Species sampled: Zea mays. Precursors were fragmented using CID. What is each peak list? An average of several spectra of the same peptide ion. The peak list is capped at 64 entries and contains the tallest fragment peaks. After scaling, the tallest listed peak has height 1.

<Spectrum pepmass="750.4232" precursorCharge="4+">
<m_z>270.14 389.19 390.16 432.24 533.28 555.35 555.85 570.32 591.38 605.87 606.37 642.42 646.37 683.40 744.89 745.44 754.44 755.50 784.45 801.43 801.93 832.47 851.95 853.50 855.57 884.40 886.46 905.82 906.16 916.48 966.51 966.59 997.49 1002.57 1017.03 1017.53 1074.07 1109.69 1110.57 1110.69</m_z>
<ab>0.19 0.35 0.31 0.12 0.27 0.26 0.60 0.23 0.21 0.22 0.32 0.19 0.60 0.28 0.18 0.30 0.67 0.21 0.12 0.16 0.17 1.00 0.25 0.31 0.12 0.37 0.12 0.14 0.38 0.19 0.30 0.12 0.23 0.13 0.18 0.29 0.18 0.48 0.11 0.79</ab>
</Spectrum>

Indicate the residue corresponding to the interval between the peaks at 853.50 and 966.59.
Measured gap 113.09 versus residue mass 113.08: a match to leucine or isoleucine (L/I).

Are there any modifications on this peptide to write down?
None to report.

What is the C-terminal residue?
Residue: lysine (K).

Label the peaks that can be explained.
y4 432.24
y5 +T 533.28
y6 +L 646.37
y7 +V 745.44
y8 +S 832.47
y10 +GI 1002.57
y14++ 744.89
y15++ +L 801.43
y16++ +T 851.95
y18++ +TQ 966.51
y19++ +T 1017.03
y25+++ 905.82
b6 591.38
b7 +Y 754.44
b8 +V 853.50
b9 +L 966.59
PPLYV internal 570.32
PPLYVL internal 683.40
y15++ iso1 801.93
y25+++ iso1 906.16
y19++ iso1 1017.53

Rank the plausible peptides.
1. LVAPPLYVLTTQTLDKDQGISVLTDAVK 99%

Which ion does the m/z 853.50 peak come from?
The peak at m/z 853.50 is the ion b8, which here means the first 8 residues (LVAPPLYV), charge 1+.

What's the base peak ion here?
Peak m/z 832.47 -> y8: the last 8 residues (SVLTDAVK), charge 1+.

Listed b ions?
b6, b7, b8 and b9.

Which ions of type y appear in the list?
y4, y5, y6, y7, y8, y10, y14, y15, y16, y18, y19 and y25.